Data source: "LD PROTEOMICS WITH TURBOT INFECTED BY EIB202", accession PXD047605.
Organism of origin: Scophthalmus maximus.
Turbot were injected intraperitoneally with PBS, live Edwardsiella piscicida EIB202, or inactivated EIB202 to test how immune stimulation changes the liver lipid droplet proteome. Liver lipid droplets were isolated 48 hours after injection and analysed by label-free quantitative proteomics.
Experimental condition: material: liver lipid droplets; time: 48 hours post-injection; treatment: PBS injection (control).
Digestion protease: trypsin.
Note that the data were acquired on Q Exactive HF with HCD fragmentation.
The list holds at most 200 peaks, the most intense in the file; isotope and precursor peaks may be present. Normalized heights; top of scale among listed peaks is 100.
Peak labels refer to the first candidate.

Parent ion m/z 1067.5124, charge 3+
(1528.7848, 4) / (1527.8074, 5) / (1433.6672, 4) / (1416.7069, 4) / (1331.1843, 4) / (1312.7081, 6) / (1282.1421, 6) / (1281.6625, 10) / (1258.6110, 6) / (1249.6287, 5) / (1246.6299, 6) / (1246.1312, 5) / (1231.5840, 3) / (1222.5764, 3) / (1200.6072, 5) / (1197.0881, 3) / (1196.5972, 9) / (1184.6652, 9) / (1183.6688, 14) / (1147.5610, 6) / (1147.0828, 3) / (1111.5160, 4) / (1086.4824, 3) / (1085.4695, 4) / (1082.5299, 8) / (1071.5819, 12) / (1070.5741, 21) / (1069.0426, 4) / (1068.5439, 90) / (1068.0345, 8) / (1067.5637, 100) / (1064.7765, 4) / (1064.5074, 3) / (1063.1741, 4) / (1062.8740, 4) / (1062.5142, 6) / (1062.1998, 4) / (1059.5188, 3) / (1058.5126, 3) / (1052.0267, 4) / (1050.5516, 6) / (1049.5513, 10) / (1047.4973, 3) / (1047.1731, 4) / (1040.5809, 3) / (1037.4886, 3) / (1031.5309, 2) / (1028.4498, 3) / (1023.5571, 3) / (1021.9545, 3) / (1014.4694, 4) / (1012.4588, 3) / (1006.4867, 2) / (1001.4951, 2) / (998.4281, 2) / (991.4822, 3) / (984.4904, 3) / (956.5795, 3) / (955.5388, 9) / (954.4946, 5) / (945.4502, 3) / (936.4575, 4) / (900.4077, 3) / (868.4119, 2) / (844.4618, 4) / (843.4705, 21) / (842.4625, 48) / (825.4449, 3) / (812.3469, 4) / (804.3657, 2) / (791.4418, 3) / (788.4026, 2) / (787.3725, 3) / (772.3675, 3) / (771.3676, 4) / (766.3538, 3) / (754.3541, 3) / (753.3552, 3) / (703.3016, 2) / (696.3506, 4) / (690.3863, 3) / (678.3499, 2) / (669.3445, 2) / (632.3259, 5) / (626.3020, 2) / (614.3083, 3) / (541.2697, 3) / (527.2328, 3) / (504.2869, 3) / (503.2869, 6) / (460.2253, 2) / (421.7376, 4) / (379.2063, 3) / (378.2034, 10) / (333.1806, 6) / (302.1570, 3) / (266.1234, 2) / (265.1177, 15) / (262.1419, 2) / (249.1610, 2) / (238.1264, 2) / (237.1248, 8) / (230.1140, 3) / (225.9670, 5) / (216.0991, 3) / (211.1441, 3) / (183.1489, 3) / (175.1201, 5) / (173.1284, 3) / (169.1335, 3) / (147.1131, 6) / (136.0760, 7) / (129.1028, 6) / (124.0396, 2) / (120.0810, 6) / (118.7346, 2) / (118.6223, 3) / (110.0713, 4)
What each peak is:
y1	147.1131
y2	262.1419
y3	333.1806
y5	503.2869
y6	632.3259
y8	842.4625
y8++	421.7376
y9	955.5388
y10	1070.5741
y11	1183.6688
y12	1312.7081
y14	1527.8074
b2	265.1177
b3	378.2034
b4	541.2697
b6	771.3676
b7	900.4077
b8	1028.4498
y1-H2O	129.1028
y6-H2O	614.3083
y8-NH3	825.4449
b6-H2O	753.3552
b9-H2O	1111.5160
a2	237.1248
internal IP-CO	183.1489
internal IP	211.1441
internal QS	216.0991
internal QT	230.1140
imm Y	136.0760
a2 13C	238.1264
b2 13C	266.1234
b3 13C	379.2063
y5 13C	504.2869
b6-H2O 13C	754.3541
b6 13C	772.3675
y8 13C	843.4705
y10 13C	1071.5819
y11 13C	1184.6652
Sequence: TYLYTEEQTQSDLTNTEIDIPIEGLADK (near certain)
Elemental formula: C139H218N32O54; Theoretical neutral mass: 3199.5296 Da; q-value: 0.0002